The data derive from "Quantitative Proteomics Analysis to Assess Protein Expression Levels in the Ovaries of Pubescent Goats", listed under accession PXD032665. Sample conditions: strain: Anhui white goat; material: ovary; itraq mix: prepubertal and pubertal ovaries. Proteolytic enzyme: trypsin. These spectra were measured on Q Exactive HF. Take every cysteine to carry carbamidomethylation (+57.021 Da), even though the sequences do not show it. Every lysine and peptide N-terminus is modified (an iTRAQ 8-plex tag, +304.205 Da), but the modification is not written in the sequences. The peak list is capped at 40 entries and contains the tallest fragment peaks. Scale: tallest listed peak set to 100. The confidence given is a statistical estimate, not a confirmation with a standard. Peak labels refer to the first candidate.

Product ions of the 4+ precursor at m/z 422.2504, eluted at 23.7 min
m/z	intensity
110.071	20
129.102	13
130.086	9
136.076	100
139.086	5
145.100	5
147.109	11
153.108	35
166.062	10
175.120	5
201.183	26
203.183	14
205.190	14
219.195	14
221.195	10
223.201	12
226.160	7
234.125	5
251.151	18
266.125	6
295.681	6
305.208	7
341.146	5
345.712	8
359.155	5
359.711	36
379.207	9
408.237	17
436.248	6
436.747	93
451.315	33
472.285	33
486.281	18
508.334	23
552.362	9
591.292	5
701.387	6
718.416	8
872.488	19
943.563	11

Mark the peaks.
y1 +K at 451.315, y1^2 at 226.160, y2 +T at 552.362, b2^2 +RE at 295.681, b3 +Q at 718.416, b3^2 at 359.711, b4^2 +P at 408.237, b5 +G at 872.488, b5^2 at 436.747, b6^2 +V at 486.281, b3-NH3 at 701.387, imm(Y) at 136.076

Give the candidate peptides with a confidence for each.
  REQPGVYTK (almost certain, 99%)